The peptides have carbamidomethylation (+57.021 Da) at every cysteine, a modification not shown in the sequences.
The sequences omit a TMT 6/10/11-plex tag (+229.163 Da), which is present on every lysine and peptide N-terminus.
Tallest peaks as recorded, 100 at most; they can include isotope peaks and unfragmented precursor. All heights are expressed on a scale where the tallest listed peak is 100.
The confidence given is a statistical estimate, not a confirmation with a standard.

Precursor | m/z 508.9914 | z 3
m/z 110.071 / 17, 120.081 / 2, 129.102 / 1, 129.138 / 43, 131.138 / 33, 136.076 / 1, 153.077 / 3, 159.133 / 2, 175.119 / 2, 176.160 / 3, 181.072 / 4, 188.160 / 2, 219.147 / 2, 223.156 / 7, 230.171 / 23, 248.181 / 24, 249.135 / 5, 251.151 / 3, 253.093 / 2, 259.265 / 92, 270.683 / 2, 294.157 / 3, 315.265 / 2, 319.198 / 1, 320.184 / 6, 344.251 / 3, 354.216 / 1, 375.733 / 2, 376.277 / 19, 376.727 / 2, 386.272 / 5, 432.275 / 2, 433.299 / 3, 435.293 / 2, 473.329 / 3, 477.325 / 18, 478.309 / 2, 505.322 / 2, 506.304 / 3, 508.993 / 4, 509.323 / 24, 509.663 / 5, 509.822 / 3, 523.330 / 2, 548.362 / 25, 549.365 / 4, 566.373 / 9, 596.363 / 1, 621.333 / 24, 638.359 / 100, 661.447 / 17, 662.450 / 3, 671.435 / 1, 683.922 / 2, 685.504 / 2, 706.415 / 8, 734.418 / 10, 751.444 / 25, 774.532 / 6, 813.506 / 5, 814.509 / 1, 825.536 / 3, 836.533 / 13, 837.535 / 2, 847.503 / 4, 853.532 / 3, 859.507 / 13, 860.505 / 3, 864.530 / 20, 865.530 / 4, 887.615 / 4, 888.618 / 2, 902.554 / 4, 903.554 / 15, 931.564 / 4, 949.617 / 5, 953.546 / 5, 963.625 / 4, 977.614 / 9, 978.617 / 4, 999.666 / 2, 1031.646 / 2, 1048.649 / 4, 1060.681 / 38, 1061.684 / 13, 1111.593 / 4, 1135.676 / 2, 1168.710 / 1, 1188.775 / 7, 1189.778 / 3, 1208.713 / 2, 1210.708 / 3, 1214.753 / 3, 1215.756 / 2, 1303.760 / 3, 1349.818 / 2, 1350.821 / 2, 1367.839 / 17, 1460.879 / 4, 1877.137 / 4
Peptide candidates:
- RHDIILATK 0.99
Modifications: only the fixed ones; Molecular formula: C63[13C]8H123N17[15N]2O17; Calculated mass: 1523.9553 Da; Explained intensity: 52%; Backbone bonds with an ion: 8 of 8; Order taken from the database: none
Matched peaks:
110.071: Imm-H
129.138: reporter ion
131.138: reporter ion
230.171: tag ion
253.093: int. HD
376.277: y1
386.272: b1
477.325: y2
505.322: b2-18
506.304: b2-17
508.993: prec^3
523.330: b2
548.362: y3
549.365: y3 isotope
621.333: b3-17
638.359: b3
661.447: y4
662.450: y4 isotope
734.418: b4-17
751.444: b4
774.532: y5
836.533: a5
837.535: a5 isotope
847.503: b5-17
864.530: b5
865.530: b5 isotope
887.615: y6
888.618: y6 isotope
949.617: a6
977.614: b6
978.617: b6 isotope
1048.649: b7

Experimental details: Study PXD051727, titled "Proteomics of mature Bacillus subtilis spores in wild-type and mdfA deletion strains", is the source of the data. This one is from Bacillus subtilis PY79. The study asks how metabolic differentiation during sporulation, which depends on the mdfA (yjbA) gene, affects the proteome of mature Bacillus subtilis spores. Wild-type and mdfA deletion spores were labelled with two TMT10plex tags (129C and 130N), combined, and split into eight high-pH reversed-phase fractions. Conditions of this sample: strain: PY79; material: mature spores; extract: high pH reversed-phase peptide fraction; fraction: 6. Peptides were produced with trypsin as the protease. Analysis was carried out on Orbitrap Fusion.